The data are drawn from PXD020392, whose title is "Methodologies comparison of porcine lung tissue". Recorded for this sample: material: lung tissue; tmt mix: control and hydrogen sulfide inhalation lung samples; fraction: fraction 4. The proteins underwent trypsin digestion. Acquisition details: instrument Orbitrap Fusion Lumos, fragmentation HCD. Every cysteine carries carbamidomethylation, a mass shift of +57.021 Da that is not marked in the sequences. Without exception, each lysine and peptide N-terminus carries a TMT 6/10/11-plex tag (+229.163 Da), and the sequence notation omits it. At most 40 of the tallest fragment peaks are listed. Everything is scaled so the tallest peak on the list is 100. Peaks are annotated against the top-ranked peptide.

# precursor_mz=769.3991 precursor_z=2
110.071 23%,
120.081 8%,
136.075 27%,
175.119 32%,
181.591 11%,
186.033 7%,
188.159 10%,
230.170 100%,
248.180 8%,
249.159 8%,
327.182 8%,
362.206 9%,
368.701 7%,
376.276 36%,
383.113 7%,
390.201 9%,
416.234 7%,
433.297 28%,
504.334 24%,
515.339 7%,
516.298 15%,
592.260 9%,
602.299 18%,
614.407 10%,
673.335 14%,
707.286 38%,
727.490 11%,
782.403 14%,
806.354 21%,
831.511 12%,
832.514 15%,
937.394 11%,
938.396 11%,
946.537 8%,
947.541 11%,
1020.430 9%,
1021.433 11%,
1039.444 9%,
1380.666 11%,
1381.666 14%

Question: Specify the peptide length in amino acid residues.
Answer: It has 11 residues.

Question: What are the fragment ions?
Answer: 175.119 -> y1; 230.170 -> whole tag; 362.206 -> a1; 390.201 -> b1; 592.260 -> b3; 707.286 -> b4; 806.354 -> b5; 831.511 -> y7; 937.394 -> b6; 938.396 -> b6 isotope; 946.537 -> y8; 1020.430 -> b7-H2O

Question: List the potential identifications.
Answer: CSDDVMTLVLR (confidence 99%)

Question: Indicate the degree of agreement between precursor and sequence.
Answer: m/z (calc) = 769.3994; error = -0.4 ppm.